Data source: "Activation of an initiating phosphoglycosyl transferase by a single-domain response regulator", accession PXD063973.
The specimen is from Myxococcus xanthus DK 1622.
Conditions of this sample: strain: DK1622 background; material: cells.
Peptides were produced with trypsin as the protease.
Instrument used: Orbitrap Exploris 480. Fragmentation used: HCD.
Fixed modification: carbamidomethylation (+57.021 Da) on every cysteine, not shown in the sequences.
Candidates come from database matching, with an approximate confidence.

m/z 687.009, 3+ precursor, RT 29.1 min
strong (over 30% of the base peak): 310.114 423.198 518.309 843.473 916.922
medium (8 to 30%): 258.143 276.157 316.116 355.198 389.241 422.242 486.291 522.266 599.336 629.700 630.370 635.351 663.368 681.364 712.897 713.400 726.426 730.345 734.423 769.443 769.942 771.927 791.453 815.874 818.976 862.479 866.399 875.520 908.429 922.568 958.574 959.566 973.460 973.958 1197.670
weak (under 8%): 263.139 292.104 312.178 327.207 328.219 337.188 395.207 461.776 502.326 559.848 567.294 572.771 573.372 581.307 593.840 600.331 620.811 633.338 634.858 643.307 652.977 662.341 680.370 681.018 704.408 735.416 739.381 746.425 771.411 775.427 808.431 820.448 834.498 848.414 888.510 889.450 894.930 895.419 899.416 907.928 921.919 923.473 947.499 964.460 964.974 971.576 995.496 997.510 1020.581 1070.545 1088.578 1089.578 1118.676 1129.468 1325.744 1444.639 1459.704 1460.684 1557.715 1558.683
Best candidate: LLTTGNPEYTQDMALLEK and a sodium ion in place of a proton (+21.982 Da), position not fixed by the fragments (good)
Organism: Myxococcus xanthus | Measured neutral mass: 2058.005 Da
Peaks accounted for: 276.157 is y2, 389.241 is y3, 502.326 is y4, 573.372 is y5, 704.408 is y6, 947.499 is y8, 730.345 is y12^2, 815.874 is y14^2, 866.399 is y15^2, 916.922 is y16^2, 973.460 is y17^2, 328.219 is b3, 486.291 is b5, 600.331 is b6, 848.414 is b8, 1557.715 is b14, 258.143 is y2-H2O, 907.928 is y16-H2O^2, 964.460 is y17-H2O^2, 680.370 is b7-NH3, 908.429 is y16-H2O^2 M+1, 973.958 is y17^2 M+1